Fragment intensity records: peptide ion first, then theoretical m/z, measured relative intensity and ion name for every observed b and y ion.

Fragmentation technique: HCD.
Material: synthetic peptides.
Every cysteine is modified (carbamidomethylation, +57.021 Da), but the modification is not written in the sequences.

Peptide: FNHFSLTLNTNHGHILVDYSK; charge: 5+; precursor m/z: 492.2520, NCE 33
(147.113,43) y1+
(234.145,82) y2+
(262.119,35) b2+
(317.143,12) b5++
(373.685,14) b6++
(397.208,76) y3+
(399.178,82) b3+
(424.208,10) b7++
(480.751,4) b8++
(487.769,5) y8++
(499.920,5) y13+++
(512.235,78) y4+
(516.280,7) y9++
(537.614,14) y14+++
(540.927,10) b14+++
(546.246,20) b4+
(571.297,5) y15+++
(584.809,28) y10++
(611.304,100) y5+
(633.278,54) b5+
(641.831,20) y11++
(692.354,34) y12++
(724.388,62) y6+
(746.362,25) b6+
(749.376,83) y13++
(805.918,27) y14++
(810.887,21) b14++
(837.472,35) y7+
(847.410,17) b7+
(856.442,14) y15++
(974.531,14) y8+
(1031.552,19) y9+
(1168.611,8) y10+

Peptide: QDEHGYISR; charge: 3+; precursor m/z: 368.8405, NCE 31
(131.579,1) y2++
(175.119,54) y1+
(188.121,6) y3++
(244.093,2) b2+
(255.601,1) b4++
(262.151,100) y2+
(269.653,1) y4++
(284.112,1) b5++
(366.693,33) y6++
(375.235,58) y3+
(431.214,5) y7++
(488.728,16) y8++
(510.194,1) b4+
(538.298,16) y4+
(567.216,1) b5+
(595.320,58) y5+
(730.279,2) b6+
(732.379,3) y6+
(861.421,1) y7+
(930.395,1) b8+

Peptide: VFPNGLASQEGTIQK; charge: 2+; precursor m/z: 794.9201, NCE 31
(147.113,38) y1+
(247.144,18) b2+
(275.171,24) y2+
(388.255,7) y3+
(458.240,4) b4+
(537.793,1) y10++
(546.325,18) y5+
(623.325,5) y12++
(671.852,100) y13++
(675.367,17) y6+
(699.382,6) b7+
(745.386,2) y14++
(786.414,18) b8+
(803.426,7) y7+
(890.458,40) y8+
(961.495,46) y9+
(1074.579,6) y10+
(1100.537,2) b11+
(1131.600,24) y11+
(1245.643,2) y12+
(1342.696,25) y13+

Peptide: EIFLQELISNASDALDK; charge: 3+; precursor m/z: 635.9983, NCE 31
(147.113,57) y1+
(188.116,2) y3++
(243.134,29) b2+
(262.140,17) y2+
(281.148,1) y5++
(360.182,4) y7++
(375.224,21) y3+
(446.261,7) y4+
(561.288,5) y5+
(631.345,100) b5+
(638.325,8) y12++
(648.320,8) y6+
(702.354,3) y13++
(719.357,22) y7+
(760.388,2) b6+
(873.472,1) b7+
(920.432,35) y9+
(986.556,1) b8+
(1033.516,13) y10+
(1073.588,6) b9+

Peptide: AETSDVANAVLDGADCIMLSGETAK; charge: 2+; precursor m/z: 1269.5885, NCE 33
(147.113,14) y1+
(201.087,9) b2+
(218.150,12) y2+
(319.198,31) y3+
(448.240,11) y4+
(505.262,45) y5+
(592.294,100) y6+
(705.378,58) y7+
(836.418,65) y8+
(949.502,12) y9+
(1109.533,22) y10+
(1224.560,36) y11+
(1295.597,16) y12+
(1352.618,69) y13+
(1467.645,49) y14+
(1580.729,67) y15+
(1679.798,20) y16+
(1750.835,11) y17+

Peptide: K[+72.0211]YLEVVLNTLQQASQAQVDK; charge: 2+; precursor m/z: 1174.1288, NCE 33
(147.113,12) y1+
(262.140,30) y2+
(361.208,28) y3+
(364.187,94) b2+
(477.271,100) b3+
(489.267,26) y4+
(560.304,42) y5+
(606.313,61) b4+
(688.362,17) y6+
(705.382,36) b5+
(751.417,3) b12++
(775.394,53) y7+
(804.450,18) b6+
(846.432,40) y8+
(917.534,4) b7+
(974.490,27) y9+
(1102.549,22) y10+
(1132.625,4) b9+
(1215.633,26) y11+
(1316.680,29) y12+
(1430.723,45) y13+
(1543.807,39) y14+
(1642.876,20) y15+
(1741.944,8) y16+
(1870.987,4) y17+